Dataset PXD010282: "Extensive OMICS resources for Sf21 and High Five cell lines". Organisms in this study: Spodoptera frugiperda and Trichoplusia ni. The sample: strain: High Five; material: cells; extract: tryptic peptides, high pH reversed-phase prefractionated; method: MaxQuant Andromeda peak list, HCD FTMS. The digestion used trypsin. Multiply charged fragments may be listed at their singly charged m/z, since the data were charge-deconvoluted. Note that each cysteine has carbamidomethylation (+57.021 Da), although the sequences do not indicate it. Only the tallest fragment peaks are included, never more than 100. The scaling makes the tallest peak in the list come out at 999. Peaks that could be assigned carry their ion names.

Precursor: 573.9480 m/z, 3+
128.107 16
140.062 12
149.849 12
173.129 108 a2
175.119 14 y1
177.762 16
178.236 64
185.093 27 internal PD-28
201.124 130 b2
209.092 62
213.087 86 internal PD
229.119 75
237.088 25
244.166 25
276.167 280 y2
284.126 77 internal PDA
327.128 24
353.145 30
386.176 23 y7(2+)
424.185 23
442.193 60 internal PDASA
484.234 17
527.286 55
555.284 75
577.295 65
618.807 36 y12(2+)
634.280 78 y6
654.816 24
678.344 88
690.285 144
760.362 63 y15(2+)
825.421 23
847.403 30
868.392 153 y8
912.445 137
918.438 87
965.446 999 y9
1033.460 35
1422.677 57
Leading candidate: VTPDASALPPHGEGDTR, high
Modifications: none
Chemical formula: C72H114N22O27
Theoretical neutral mass: 1718.8224 Da
Mass error: -0.1 ppm
Intensity explained: 64%
Bond coverage: 8 of 16
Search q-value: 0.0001
From protein: RalBP1-associated Eps domain-containing protein 1 (LOC113508968, A0A7E5X5G3)
Protein positions: 468-484
Observed mass: 1718.822 Da
Order not shown by the fragments: V1-T2, P3-A5, S6-L8, G12-D15